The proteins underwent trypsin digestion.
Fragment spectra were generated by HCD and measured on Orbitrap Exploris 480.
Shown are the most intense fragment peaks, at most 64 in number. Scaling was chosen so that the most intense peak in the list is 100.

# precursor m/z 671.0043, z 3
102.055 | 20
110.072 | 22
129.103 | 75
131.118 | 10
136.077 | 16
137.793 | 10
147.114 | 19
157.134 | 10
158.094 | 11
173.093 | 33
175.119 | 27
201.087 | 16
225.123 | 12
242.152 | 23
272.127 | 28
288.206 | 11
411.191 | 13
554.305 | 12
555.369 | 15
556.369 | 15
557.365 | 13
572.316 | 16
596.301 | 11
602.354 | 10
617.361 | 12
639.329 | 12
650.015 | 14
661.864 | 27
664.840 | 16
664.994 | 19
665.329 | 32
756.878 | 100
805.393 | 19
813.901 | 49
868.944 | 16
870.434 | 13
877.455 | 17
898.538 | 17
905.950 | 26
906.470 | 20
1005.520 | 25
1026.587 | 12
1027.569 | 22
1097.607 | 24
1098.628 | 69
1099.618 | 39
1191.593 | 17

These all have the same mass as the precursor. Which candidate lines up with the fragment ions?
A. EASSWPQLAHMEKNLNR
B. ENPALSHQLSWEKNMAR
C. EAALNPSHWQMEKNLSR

C fits best.

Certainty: 99%
Peak labels: 756.878 is y_12^2+; 813.901 is y_13^2+; 173.093 is a_2; 665.329 is parent-NH3^3+; 272.127 is b_3; 175.119 is y_1; 905.950 is y_15^2+; 1005.520 is y_8; 110.072 is imm H; 102.055 is a_1; 805.393 is y_13-NH3^2+; 664.994 is parent-H2O^3+; 1191.593 is y_9; 877.455 is y_7; 201.087 is b_2; 664.840 is y_10^2+; 870.434 is y_14^2+; 617.361 is y_5; 158.094 is y_1-NH3; 596.301 is b_6